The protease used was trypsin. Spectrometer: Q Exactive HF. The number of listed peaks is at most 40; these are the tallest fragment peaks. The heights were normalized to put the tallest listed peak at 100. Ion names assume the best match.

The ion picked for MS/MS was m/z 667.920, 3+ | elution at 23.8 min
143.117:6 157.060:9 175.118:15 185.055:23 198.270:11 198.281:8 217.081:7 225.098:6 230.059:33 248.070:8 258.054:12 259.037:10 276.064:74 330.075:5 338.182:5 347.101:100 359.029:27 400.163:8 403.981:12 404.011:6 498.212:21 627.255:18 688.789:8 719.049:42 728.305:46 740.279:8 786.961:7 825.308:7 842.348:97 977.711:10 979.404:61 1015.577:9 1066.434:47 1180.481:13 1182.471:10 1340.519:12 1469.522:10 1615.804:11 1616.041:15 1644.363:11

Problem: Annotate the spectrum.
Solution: 175.12 y1 +R | 338.18 y2 +Y | 498.21 y3 +C(+57.02) | 627.26 y4 +E | 728.31 y5 +T | 842.35 y6 +N | 979.40 y7 +H | 1066.43 y8 +S | 1180.48 y9 +N | 1340.52 y10 +C(+57.02) | 276.06 b2 +C(+57.02)D | 347.10 b3 +A | 258.05 b2-H2O | 248.07 a2 | 217.08 SE internal | 225.10 SH internal

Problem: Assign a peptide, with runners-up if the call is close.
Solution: C(+57.02)DAVSEC(+57.02)NSHNTEC(+57.02)YR (near certain)